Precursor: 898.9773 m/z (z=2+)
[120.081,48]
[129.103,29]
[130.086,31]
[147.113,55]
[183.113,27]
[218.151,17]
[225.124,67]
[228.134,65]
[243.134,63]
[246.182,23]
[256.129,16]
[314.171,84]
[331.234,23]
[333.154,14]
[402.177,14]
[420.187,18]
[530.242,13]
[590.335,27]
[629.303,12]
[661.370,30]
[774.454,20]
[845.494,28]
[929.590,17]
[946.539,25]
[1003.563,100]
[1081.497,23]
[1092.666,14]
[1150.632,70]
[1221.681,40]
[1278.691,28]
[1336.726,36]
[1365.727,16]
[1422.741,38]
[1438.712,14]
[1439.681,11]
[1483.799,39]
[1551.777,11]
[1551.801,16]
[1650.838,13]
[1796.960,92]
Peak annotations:
120.081,F immonium
129.103,y1-H2O
130.086,y1-NH3
147.113,y1
218.151,y2
228.134,b3
331.234,y3
333.154,internal GAFG
590.335,y5
629.303,b8-H2O
661.370,y6
774.454,y7
845.494,y8
946.539,y9
1003.563,y10
1150.632,y11
1221.681,y12
1278.691,y13
1365.727,y14
1422.741,y15
1551.801,y16-H2O
1650.838,b18
Possible sequences:
#1 GAVFGSGAFGTALAC[Carbamidomethyl]VLAK [good, 90%]
Chemical formula: C81H129N21O23S; Mass error: +6.1 ppm; Explained intensity: 56%; Protein match: Glycerol-3-phosphate dehydrogenase [NAD(+)], glycosomal (GPD, P90593); Protein positions: 11-29; Species: Trypanosoma brucei

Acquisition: The sample was sourced from Trypanosoma brucei. The sample: material: cells; time: bloodstream form. Peptides were generated by digestion with trypsin. Spectra from Q Exactive. The software merged each recognised isotope cluster into one peak at charge 1.